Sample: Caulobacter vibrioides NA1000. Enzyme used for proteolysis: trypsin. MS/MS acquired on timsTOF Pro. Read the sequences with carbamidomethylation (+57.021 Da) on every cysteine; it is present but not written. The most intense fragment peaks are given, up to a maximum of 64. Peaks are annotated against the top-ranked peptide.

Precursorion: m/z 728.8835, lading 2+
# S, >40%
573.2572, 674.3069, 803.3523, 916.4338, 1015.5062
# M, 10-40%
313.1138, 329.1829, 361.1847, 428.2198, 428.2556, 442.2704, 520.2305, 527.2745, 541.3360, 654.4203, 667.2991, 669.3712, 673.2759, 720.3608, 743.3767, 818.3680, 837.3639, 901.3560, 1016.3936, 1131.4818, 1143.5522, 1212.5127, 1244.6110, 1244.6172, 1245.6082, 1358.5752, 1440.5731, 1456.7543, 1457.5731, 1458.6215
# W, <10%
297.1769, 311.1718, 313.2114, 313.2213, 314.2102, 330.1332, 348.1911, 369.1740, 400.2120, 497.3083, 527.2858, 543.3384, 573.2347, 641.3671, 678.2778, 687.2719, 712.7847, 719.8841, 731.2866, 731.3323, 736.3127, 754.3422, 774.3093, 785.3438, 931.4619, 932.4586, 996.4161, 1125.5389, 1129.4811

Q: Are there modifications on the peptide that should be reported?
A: The answer is no.

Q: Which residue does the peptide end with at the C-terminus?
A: Arginine, R.

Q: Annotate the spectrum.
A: y3 361.1847, y5 573.2572, y6 674.3069, y7 803.3523, y8 916.4338, y9 1015.5062, y10 1143.5522, y11 1244.6110, b3 314.2102, b4 442.2704, b5 541.3360, b6 654.4203, y7-H2O 785.3438, y10-H2O 1125.5389, prec-H2O++ 719.8841, prec-NH3++ 720.3608, int. VTQ-H2O 311.1718, int. VTQ 329.1829, y11 isotope 1245.6082

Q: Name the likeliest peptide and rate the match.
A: IVTQVIETPDGER
Estimated probability: 0.99
Further peaks fit a co-eluting peptide: NNTLDM[Oxidation]SFGQCR/2 at m/z 729.80, with y4 520.2305, y5 667.2991, b9 996.4161, y8 1016.3936, y9 1129.4811